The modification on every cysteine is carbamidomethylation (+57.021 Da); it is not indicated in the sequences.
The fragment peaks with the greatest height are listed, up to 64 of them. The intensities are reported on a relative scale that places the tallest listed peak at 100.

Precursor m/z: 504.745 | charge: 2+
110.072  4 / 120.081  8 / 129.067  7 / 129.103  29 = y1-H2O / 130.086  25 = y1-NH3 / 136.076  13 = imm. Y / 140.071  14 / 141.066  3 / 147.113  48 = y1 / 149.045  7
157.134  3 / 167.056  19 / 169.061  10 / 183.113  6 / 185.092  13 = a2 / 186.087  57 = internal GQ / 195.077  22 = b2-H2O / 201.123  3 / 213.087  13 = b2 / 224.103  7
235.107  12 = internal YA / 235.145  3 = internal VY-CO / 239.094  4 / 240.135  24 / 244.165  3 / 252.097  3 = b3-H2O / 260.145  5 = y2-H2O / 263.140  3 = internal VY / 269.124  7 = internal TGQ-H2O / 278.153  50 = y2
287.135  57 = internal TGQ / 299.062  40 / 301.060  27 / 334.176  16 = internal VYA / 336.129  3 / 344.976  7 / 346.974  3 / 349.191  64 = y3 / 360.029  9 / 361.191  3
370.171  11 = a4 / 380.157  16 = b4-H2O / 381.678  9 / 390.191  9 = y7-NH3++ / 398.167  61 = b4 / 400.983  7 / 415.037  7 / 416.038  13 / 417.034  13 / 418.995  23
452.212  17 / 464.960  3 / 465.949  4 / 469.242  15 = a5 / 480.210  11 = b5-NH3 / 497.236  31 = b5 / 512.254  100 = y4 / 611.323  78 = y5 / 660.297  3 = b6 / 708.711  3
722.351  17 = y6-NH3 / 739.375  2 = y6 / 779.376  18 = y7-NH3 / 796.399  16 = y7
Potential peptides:
  (pyro)-QTGQVYAMK, near certain
Calculated mass: 1007.4746 Da; Bond coverage: 7 of 8; Precursor neutral mass: 1007.475 Da; Order taken from the database: Q1-T2

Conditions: This sample is of Homo sapiens origin. The proteins underwent trypsin digestion. Fragmentation method: HCD.